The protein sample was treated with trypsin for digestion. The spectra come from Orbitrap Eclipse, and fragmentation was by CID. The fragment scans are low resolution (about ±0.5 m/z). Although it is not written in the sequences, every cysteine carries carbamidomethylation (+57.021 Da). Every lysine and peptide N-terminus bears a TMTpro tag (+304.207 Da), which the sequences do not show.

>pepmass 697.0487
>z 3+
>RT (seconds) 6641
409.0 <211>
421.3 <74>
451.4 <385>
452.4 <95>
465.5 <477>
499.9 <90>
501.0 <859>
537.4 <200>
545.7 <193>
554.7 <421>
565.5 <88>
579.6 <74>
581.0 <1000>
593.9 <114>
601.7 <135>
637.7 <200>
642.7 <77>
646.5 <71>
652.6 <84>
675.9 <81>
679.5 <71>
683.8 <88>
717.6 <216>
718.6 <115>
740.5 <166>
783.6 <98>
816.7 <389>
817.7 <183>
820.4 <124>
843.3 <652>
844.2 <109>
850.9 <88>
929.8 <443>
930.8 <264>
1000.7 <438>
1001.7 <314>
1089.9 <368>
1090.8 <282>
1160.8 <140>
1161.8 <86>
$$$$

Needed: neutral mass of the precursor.
Computed: 2088.124 Da. Method: (m/z − 1.00728) × 3.

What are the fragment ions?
{"451.4": "y1", "740.5": "y3", "1000.7": "y5", "501.0": "y5++", "1160.8": "y6", "581.0": "y6++", "637.7": "y7++", "646.5": "b3", "717.6": "b4", "816.7": "b5", "929.8": "b6", "465.5": "b6++", "1089.9": "b7", "545.7": "b7++", "593.9": "b8++", "675.9": "b9++", "820.4": "b11++", "452.4": "y1 iso1", "718.6": "b4 iso1", "817.7": "b5 iso1", "930.8": "b6 iso1", "1001.7": "y5 iso1", "1090.8": "b7 iso1", "1161.8": "y6 iso1"}

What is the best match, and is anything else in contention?
ELVAVICPYCEK
Posterior probability: 99%

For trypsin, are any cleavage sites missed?
No site was missed.

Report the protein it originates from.
AN1-type zinc finger protein 1 (ZFAND1, Q8TCF1), residues 73 to 84.